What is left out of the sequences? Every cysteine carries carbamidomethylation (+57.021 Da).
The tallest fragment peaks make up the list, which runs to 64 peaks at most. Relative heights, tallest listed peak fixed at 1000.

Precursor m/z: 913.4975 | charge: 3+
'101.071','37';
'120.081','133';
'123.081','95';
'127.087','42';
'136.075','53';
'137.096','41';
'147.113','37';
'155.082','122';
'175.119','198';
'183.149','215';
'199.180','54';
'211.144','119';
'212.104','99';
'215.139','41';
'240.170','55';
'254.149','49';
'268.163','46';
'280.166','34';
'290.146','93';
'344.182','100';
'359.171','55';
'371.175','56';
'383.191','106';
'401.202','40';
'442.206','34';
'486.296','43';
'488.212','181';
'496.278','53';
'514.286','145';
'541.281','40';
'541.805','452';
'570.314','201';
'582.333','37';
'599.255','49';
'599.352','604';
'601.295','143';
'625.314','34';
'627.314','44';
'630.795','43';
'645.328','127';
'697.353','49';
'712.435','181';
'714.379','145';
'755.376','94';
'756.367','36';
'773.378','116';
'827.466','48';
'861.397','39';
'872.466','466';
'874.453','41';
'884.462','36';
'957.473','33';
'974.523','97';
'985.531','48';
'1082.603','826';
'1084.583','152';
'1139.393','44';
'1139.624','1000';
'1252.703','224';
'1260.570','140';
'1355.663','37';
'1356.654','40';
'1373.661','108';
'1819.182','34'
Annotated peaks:
175.119	y1 +R
290.146	y2 +D
599.352	y5 +PLV
712.435	y6 +L
872.466	y7 +C
1082.603	y9 +PI
541.805	y9^2+
1139.624	y10 +G
570.314	y10^2+
1252.703	y11 +L
401.202	b4
514.286	b5 +L
645.328	b6 +M
773.378	b7 +Q
254.149	b3-H2O
383.191	b4-H2O
496.278	b5-H2O
627.314	b6-H2O
755.376	b7-H2O
756.367	b7-NH3
1355.663	b12-H2O
1356.654	b12-NH3
486.296	a5
127.087	internal-GP-CO
155.082	internal-GP
183.149	internal-PI-CO
211.144	internal-PI
212.104	internal-PN
215.139	internal-LT
268.163	internal-LGP
344.182	internal-LTE
359.171	internal-PNF
371.175	internal-PIC
488.212	internal-PNFE
601.295	internal-PNFEL
714.379	internal-PNFELL
101.071	Imm-Q
120.081	Imm-F
Leading candidate: GLTELMQPNFELLLGPICLPLVDR
Confidence: confident
Modified residues: only the fixed ones; Organism: Homo sapiens; Order not fixed by the main ion series: G1-E4, P8-L13, P16-I17, P20-V22

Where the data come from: The sample is from Homo sapiens. Conditions of this sample: tag: HA. Proteolytic enzyme: trypsin. Which fragmentation method? HCD.